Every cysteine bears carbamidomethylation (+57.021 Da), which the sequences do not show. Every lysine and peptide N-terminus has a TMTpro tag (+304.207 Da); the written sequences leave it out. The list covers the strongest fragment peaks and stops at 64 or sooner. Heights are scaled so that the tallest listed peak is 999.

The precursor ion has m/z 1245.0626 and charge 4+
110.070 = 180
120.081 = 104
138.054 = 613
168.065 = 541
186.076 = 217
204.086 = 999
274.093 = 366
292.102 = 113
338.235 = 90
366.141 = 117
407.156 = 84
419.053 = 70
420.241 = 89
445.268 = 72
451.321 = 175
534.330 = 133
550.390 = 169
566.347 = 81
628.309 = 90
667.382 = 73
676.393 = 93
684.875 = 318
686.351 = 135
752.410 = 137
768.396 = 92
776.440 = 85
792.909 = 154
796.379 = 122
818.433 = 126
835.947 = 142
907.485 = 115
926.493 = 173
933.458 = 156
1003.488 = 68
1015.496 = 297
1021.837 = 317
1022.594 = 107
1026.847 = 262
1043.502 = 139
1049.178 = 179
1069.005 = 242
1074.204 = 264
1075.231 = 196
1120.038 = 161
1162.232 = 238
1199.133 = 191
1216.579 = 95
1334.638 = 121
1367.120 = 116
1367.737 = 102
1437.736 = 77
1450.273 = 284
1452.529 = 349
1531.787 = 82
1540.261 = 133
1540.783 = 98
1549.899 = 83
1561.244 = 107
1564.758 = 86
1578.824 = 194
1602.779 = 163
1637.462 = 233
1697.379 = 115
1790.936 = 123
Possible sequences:
1. DGSIVIHNLDYSDNGTFTCDVK, glycosylated (about 1899 Da of glycan, composition uncertain) (confidence 90%)
Measured neutral mass: 4976.221 Da
Peak assignments: 451.32 -> y1, 550.39 -> y2, 926.49 -> y5, 420.24 -> b1, 776.44 -> b5, 684.88 -> b10++, 1531.79 -> b11, 1003.49 -> b16++, 138.05 -> ox HexNAc fragment, 168.07 -> ox HexNAc-2H2O, 186.08 -> ox HexNAc-H2O, 204.09 -> ox HexNAc, 366.14 -> ox HexHexNAc, 1026.85 -> Y0+++, 1162.23 -> Y2+++, 110.07 -> immonium H, 120.08 -> immonium F

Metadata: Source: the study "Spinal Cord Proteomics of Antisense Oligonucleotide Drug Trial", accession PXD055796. Species sampled: Homo sapiens. Proteolysis was carried out with trypsin. Instrument and fragmentation method: Orbitrap Astral, HCD.